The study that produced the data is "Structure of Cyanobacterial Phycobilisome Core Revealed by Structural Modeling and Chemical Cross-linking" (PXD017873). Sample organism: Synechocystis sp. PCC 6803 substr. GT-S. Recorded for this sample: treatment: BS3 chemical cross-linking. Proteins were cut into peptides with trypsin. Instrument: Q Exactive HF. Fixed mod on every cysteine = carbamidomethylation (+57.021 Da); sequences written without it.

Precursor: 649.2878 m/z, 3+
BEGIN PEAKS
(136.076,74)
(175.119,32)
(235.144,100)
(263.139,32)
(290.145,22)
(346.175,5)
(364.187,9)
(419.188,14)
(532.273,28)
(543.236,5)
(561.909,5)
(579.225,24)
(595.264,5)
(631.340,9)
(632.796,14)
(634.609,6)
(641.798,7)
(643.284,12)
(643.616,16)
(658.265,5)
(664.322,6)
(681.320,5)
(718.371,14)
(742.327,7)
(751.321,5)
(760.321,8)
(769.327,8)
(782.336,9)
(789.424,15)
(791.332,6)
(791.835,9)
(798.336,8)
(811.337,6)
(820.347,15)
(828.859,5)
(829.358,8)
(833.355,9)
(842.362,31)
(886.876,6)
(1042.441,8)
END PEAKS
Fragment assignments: y1 175.119, y2 290.145, y3 419.188, y4 532.273, y5 631.340, y6 718.371, y14++ 791.835, y15++ 842.362, y15+++ 561.909, b2 263.139, b3 364.187, y15-H2O++ 833.355, b3-H2O 346.175, b6-H2O 681.320, a2 235.144, precursor-H2O+++ 643.284, precursor-NH3+++ 643.616, Imm-Y 136.076
Shortlist:
  YVTYATFTGDASVLEDR with a calcium ion in place of two protons (+37.947 Da); the site is not settled | fairly confident
Protein: C-phycocyanin beta subunit (cpcB, Q54714)
Protein's organism: Synechocystis sp.